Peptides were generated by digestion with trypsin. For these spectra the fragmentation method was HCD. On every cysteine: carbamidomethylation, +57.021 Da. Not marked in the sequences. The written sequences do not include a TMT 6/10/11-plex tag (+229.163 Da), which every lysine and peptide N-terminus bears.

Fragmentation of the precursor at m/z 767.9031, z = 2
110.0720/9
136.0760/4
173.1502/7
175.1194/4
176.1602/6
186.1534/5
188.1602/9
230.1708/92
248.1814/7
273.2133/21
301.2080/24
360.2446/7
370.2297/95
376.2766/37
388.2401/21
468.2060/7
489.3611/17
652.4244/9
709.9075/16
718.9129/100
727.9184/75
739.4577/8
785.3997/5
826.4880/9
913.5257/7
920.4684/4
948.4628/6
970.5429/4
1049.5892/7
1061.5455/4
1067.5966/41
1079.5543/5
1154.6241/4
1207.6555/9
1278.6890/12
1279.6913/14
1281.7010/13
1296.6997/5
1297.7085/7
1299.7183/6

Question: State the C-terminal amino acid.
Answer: K (lysine).

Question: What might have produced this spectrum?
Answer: AS[Phospho]PGSSSYLK (confidence 0.99)

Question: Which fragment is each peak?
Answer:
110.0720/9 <?>
136.0760/4 <immonium Y>
173.1502/7 <?>
175.1194/4 <?>
176.1602/6 <?>
186.1534/5 <?>
188.1602/9 <?>
230.1708/92 <tag ion>
248.1814/7 <?>
273.2133/21 <a1+>
301.2080/24 <b1+>
360.2446/7 <?>
370.2297/95 <b2-H3PO4+>
376.2766/37 <y1+>
388.2401/21 <?>
468.2060/7 <b2+>
489.3611/17 <y2+>
652.4244/9 <y3+>
709.9075/16 <?>
718.9129/100 <prec-H3PO4++>
727.9184/75 <?>
739.4577/8 <y4+>
785.3997/5 <b7-H3PO4+>
826.4880/9 <y5+>
913.5257/7 <y6+>
920.4684/4 <?>
948.4628/6 <b8-H3PO4+>
970.5429/4 <y7+>
1049.5892/7 <y8-H2O+>
1061.5455/4 <b9-H3PO4+>
1067.5966/41 <y8+>
1079.5543/5 <?>
1154.6241/4 <?>
1207.6555/9 <?>
1278.6890/12 <?>
1279.6913/14 <?>
1281.7010/13 <?>
1296.6997/5 <?>
1297.7085/7 <?>
1299.7183/6 <?>

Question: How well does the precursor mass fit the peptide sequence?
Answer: By calculation the m/z is 767.8996, which means an error of +4.6 ppm.